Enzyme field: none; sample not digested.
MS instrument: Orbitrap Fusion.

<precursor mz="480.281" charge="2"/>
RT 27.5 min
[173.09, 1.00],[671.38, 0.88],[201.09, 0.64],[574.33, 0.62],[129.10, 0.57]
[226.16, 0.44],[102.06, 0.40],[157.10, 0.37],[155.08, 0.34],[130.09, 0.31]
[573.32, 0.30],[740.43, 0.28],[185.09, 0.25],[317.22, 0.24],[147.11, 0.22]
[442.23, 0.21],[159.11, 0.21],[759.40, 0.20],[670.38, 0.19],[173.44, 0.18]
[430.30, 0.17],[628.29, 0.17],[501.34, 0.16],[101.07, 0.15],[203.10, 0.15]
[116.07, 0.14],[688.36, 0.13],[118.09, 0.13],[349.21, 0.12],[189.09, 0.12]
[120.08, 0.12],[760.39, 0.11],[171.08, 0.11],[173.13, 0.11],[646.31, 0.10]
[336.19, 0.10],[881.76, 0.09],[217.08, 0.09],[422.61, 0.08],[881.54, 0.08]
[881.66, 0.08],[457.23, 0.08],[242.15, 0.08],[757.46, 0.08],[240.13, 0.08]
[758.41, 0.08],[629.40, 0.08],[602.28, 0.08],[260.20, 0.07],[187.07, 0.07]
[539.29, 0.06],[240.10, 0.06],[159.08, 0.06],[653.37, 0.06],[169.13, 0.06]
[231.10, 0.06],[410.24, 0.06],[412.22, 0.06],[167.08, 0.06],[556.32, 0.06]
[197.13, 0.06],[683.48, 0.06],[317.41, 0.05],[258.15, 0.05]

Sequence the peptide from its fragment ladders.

Taking the precursor at m/z 480.281 with its charge of 2+, we get a neutral mass of 958.547 Da.

Take water plus a proton (19.018) as the start and read the y series from the C-terminus:
y1 147.11: +128.09 = K
y2 260.20: +113.09 = L/I
y3 317.22: +57.02 = G
y4 430.30: +113.08 = L/I
y5 501.34: +71.04 = A
y6 629.40: +128.06 = Q
y7 757.46: +128.06 = Q
What is left from the last y ion to MH+: 202.09 = tentatively A + M, or C + V, or T + T, order unknown

Reading, N- to C-terminus: (202.09 Da)QQALGLK (unresolved stretches are given as masses). Read L as L or I.

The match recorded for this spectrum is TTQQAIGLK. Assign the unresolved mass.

202.09: TT, 202.095 by calculation
Whole peptide: calculated 958.545 Da, measured 958.547.

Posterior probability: 99%
Peak identities: 147.11 (y1), 260.20 (y2), 317.22 (y3), 430.30 (y4), 501.34 (y5), 629.40 (y6), 757.46 (y7), 203.10 (b2), 129.10 (y1-H2O), 130.09 (y1-NH3), 740.43 (y7-NH3), 185.09 (b2-H2O), 101.07 (imm Q)